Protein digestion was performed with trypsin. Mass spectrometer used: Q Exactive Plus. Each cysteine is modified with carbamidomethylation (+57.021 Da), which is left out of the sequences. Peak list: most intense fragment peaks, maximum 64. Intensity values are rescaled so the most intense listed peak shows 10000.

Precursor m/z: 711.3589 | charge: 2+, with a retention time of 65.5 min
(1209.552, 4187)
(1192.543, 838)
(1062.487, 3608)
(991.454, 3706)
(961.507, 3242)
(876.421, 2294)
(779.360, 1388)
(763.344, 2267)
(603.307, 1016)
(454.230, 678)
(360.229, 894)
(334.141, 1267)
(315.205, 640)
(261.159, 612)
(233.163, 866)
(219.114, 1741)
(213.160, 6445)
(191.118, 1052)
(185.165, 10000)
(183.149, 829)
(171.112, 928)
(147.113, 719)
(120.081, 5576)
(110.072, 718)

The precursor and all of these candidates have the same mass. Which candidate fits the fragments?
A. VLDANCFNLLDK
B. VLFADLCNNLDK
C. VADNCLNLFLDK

(B)
b and y ions matched in the spectrum: 3 for A, 9 for B and 2 for C.

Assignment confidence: firm
Assignments: 147.11 -> y1, 603.31 -> y5, 763.34 -> y6, 876.42 -> y7, 991.45 -> y8, 1062.49 -> y9, 1209.55 -> y10, 213.16 -> b2, 360.23 -> b3, 1192.54 -> y10-NH3, 185.17 -> a2, 191.12 -> internal-FA-CO, 219.11 -> internal-FA, 233.16 -> internal-LF-CO, 261.16 -> internal-LF, 334.14 -> internal-FAD, 120.08 -> Imm-F